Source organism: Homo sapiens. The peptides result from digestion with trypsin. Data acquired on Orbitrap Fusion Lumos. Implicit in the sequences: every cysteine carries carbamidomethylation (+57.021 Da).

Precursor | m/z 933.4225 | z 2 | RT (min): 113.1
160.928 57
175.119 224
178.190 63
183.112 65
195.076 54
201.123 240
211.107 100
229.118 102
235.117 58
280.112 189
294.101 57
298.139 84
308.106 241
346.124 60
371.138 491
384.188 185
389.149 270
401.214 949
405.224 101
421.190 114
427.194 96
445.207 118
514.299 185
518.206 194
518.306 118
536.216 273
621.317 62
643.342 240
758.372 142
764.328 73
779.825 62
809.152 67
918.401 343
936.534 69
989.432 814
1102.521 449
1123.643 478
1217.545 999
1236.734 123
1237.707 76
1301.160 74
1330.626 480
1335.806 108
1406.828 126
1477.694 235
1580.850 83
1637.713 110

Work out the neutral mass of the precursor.
Result 1864.830 Da; calc: (m/z − 1.00728) × 2.

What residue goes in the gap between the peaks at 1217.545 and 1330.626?
The interval measures 113.081 and matches leucine or isoleucine (L/I), residue mass 113.084.

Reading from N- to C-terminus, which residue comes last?
Arginine, written R.

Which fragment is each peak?
175.119 is y1, 401.214 is y3, 514.299 is y4, 643.342 is y5, 758.372 is y6, 918.401 is y7, 989.432 is y8, 1102.521 is y9, 1217.545 is y10, 1330.626 is y11, 1477.694 is y12, 1637.713 is y13, 229.118 is b2, 389.149 is b3, 536.216 is b4, 764.328 is b6, 384.188 is y3-NH3, 211.107 is b2-H2O, 371.138 is b3-H2O, 518.206 is b4-H2O, 201.123 is a2, 280.112 is internal CF-CO, 308.106 is internal CF, 421.190 is internal CFI

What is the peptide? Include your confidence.
EVCFIDIACDEIPER
Est. probability: 0.99

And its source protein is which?
Cytoplasmic phosphatidylinositol transfer protein 1 (PITPNC1, Q9UKF7), residues 134 to 148.

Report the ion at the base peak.
Ion y10 is the peak at m/z 1217.545: the last 10 residues (DIACDEIPER), charge 1+.